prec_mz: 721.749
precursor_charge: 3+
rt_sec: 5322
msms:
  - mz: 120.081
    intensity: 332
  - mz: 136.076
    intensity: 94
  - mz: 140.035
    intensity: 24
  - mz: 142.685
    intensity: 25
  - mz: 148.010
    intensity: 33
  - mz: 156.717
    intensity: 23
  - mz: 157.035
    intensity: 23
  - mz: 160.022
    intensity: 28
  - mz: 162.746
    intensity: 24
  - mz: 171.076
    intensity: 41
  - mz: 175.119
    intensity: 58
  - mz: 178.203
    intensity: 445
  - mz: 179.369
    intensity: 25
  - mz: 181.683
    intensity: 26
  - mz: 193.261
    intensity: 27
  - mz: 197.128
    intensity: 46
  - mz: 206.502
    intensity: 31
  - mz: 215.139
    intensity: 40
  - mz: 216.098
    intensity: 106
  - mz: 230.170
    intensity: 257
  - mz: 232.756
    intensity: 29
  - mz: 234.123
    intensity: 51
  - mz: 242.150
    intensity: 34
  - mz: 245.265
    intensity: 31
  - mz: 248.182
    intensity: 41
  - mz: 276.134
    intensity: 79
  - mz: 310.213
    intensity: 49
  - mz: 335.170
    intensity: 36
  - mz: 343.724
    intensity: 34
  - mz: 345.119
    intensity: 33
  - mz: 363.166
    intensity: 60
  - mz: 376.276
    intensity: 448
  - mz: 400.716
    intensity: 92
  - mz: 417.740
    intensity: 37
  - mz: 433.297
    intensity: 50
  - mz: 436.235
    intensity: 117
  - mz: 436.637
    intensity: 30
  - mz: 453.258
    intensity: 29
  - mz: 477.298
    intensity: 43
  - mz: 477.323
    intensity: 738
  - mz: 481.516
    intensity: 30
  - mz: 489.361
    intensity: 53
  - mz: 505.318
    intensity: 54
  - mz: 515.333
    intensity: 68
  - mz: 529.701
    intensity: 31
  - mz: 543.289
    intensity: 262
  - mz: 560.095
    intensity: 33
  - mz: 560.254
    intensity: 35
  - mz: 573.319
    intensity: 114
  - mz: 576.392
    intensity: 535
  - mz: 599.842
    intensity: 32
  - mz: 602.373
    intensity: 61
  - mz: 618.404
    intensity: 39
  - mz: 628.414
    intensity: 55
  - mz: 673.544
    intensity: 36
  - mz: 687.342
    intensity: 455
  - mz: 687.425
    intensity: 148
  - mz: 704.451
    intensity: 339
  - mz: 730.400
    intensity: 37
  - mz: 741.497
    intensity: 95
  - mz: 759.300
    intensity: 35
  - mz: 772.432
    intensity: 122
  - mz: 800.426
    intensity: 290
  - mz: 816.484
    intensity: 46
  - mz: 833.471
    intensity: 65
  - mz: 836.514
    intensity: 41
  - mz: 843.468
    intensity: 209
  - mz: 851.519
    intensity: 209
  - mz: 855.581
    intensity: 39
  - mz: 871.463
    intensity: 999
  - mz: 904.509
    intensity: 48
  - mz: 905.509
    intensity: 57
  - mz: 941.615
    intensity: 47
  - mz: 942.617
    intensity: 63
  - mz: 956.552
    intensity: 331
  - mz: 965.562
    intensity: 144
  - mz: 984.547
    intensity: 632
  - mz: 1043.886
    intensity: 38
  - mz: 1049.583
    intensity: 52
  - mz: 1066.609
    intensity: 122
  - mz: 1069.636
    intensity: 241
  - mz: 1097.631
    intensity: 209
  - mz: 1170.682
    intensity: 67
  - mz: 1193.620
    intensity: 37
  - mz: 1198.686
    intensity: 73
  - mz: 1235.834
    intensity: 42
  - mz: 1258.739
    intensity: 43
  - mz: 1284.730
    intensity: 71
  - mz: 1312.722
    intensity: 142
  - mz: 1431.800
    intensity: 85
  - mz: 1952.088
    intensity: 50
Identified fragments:
y1	376.276
y2	477.323
y3	576.392
y4	704.451
y5	851.519
y6	965.562
y7	1066.609
b5	543.289
b7	687.342
b8	800.426
b8^2+	400.716
b9	871.463
b9^2+	436.235
b10	984.547
b11	1097.631
b12	1198.686
b12^2+	599.842
b13	1312.722
b14^2+	730.400
y4-NH3	687.425
y4-H2O^2+	343.724
y7-NH3	1049.583
b7-H2O^2+	335.170
a8	772.432
a9	843.468
a10	956.552
a11	1069.636
a12	1170.682
a13	1284.730
int. LT-H2O	197.128
int. LT	215.139
int. TN	216.098
int. GIA	242.150
int. FQ	276.134
int. TNF	363.166
Imm-F	120.081
intact tag	230.170
Top hit: RTAVDSGIALLTNFQVTK(tmt) - secure
Modified residues: a TMT 6/10/11-plex tag on K18
Theoretical neutral mass: 2162.2262 Da
Cleavages seen: 12 of 17
From protein: Carbamoyl-phosphate synthase [ammonia], mitochondrial (Cps1, Q8C196)
Position in protein: 1454-1471
Protein's organism: Mus musculus

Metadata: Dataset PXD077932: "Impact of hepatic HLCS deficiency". Taxonomy: Mus musculus. The sample was digested using trypsin. Fragmentation by HCD; spectra measured on Orbitrap Fusion Lumos.